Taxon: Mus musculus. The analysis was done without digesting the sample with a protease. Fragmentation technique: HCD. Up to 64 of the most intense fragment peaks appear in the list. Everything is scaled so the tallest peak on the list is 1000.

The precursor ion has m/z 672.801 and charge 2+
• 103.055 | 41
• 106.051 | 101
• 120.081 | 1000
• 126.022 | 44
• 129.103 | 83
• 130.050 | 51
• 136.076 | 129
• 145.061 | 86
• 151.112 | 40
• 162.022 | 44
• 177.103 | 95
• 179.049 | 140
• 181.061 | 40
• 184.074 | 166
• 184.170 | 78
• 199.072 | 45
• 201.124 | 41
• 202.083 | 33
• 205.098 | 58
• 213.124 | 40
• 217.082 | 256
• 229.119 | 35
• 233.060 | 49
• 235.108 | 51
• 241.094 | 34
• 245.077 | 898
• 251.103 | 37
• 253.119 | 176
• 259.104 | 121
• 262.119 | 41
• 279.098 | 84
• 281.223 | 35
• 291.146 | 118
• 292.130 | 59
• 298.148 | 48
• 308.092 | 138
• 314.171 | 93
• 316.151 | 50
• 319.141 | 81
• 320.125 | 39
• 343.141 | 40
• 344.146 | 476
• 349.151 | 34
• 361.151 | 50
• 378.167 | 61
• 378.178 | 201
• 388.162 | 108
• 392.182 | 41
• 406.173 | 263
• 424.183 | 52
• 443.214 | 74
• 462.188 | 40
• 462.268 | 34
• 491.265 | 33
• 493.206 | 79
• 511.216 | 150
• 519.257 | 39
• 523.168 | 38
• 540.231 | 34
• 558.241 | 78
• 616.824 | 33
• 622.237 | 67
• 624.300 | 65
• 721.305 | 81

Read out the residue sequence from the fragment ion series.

From precursor m/z 672.801 and charge 2+, the neutral mass comes to 1343.587 Da.

y ions: C-terminus first, starting mass water plus a proton (19.018):
y1 106.051: +87.033 = S
y2 253.119: +147.068 = F
y? 424.183: +171.064 = a gap (could be G + N, in either order)
y? 511.216: +87.033 = S
y? 624.300: +113.084 = L/I
Subtracting the last y ion from MH+: 720.29 = a stretch that the mass alone does not identify

The b ions, taken from the N-terminus, build up from a proton (1.007):
b2 245.077: +244.070 = a gap (could be D + E, or M(+15.99) + P, in either order)
b3 344.146: +99.069 = V
b4 443.214: +99.068 = V
b5 558.241: +115.027 = D
b6 721.305: +163.064 = Y

What the steps support is {244.070}VVDYLS{171.064}FS; they leave the rest open. Leu and Ile weigh the same, so both are written L.

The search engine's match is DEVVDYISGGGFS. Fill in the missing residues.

- DE: calculated 244.070, observed 244.070
- GGG: calculated 171.064, observed 171.064
Calculated mass 1343.588 Da; observed 1343.587 Da.

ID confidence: 0.99
Explained peaks: 120.081 immonium F, 245.077 b2, 344.146 b3, 406.173 y5-H2O, 217.082 a2, 253.119 y2, 184.074 int SGG-H2O, 511.216 y6, 136.076 immonium Y, 259.104 int SGGG, 106.051 y1, 177.103 int GF-CO, 314.171 int VVD, 145.061 int SG, 279.098 int DY, 319.141 int GGGF, 721.305 b6, 493.206 y6-H2O, 558.241 b5, 443.214 b4, 624.300 y7, 378.167 int VDY, 292.130 y3-H2O, 205.098 int GF, 424.183 y5, 235.108 y2-H2O, 316.151 a3, 201.124 int IS, 392.182 int DYI, 262.119 int GGF, 251.103 int DY-CO, 229.119 int EV, 349.151 y4-H2O, 540.231 b5-H2O, 202.083 int SGG